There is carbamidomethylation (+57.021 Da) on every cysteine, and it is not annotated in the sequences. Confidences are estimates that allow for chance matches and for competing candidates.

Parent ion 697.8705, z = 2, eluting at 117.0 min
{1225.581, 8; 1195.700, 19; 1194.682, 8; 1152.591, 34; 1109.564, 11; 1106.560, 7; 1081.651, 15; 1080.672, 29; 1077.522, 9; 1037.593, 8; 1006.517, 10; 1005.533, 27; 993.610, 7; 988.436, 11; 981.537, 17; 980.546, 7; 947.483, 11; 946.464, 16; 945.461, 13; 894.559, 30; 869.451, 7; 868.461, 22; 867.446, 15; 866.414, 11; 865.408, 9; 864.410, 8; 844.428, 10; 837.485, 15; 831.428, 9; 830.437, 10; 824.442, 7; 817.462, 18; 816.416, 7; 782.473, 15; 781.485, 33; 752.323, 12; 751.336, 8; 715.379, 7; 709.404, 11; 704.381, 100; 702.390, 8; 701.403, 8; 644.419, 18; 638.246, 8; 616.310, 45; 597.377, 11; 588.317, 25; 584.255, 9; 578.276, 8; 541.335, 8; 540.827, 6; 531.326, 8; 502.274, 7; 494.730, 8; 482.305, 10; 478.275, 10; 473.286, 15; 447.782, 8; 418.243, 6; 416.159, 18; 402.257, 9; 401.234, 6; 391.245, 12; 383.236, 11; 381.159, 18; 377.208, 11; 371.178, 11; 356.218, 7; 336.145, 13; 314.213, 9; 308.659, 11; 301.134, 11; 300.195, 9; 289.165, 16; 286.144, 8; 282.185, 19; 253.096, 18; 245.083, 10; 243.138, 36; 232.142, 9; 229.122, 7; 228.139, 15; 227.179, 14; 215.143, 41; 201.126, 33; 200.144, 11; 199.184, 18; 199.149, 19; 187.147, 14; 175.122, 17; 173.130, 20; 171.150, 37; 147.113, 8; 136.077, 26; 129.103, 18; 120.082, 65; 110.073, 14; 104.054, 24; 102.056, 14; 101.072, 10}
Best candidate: IEFGMIPEFVGR
Certainty: very strong
Alternative assignments: -
PTMs: none; Theoretical neutral mass: 1393.7064 Da; Error: +14.4 ppm; Explained intensity: 26%; From protein: ATP-dependent clpX-like chaperone, mitochondrial (CLPX, O76031); Specificity: one end was not made by the enzyme
Fragment annotation:
mz,ion
102.056,imm. E
104.054,imm. M
120.082,imm. F
175.122,y1
215.143,a2
232.142,y2
243.138,b2
478.275,y4
578.276,b5
704.381,y6
817.462,y7
1005.533,y9
1152.591,y10

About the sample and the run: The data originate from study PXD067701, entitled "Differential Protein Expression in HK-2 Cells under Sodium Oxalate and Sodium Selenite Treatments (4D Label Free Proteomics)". This sample is of Homo sapiens origin. Recorded for this sample: strain: HK-2; material: cells. Enzyme used for proteolysis: trypsin. Mass spectrometer Q Exactive, fragmentation HCD.